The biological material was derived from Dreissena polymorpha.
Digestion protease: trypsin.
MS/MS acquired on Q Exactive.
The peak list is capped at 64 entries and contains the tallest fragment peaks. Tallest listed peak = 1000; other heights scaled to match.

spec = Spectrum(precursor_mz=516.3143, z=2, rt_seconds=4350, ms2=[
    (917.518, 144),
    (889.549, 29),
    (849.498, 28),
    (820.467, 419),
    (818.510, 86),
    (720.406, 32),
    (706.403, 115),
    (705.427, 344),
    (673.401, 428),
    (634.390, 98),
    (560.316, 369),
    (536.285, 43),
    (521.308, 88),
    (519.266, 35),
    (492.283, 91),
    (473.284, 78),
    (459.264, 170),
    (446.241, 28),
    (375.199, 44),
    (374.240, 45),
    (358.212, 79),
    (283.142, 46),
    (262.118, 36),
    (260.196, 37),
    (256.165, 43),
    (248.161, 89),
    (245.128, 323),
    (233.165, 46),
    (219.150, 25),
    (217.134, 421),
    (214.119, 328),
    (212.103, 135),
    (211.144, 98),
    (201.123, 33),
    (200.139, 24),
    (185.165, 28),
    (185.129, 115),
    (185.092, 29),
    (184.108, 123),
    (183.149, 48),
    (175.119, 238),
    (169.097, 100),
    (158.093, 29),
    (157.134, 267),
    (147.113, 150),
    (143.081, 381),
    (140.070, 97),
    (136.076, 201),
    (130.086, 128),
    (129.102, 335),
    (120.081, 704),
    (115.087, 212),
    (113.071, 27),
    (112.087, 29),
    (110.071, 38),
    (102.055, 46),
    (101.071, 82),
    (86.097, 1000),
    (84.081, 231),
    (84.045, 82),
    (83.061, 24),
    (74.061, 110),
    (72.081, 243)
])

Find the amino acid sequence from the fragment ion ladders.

Converting the precursor at m/z 516.3143 (2+) to neutral mass gives 1030.614 Da.

y series, reading in from the C-terminus, initial value water plus a proton (19.018):
y1 147.113: +128.095 = K
y2 260.196: +113.083 = L/I
y3 374.240: +114.044 = N
y4 521.308: +147.068 = F
y5 634.390: +113.082 = L/I
y6 705.427: +71.037 = A
y7 818.510: +113.083 = L/I
y8 889.549: +71.039 = A
Delta mass, final y ion to intact peptide (MH+): 142.07 = perhaps A + A

Start at 1.007 (a proton) and follow the b series from the N-terminus:
b2 143.081: +142.074 = perhaps A + A
b3 214.119: +71.038 = A

These singly charged ions give only part of the sequence: [142.074 Da]ALALFNLK. L stands for leucine or isoleucine, which have the same mass.

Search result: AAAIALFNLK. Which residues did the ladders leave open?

142.074 = AA (calculated 142.074)
Whole peptide: calculated 1030.618 Da, measured 1030.614.

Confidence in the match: very high
Ion assignments:
147.11	y1
260.20	y2
374.24	y3
521.31	y4
634.39	y5
705.43	y6
818.51	y7
889.55	y8
143.08	b2
214.12	b3
129.10	y1-H2O
130.09	y1-NH3
115.09	a2
256.17	int. AAI
375.20	int. LFN
446.24	int. ALFN
84.08	K-NH3 immonium
86.10	L/I immonium
120.08	F immonium
Probably mixed in: IPFLSALNR, charge 2, m/z 515.81; its peaks: y1 175.12, b2 211.14, b3 358.21, y4 473.28, y5 560.32, y6 673.40, y7 820.47, y8 917.52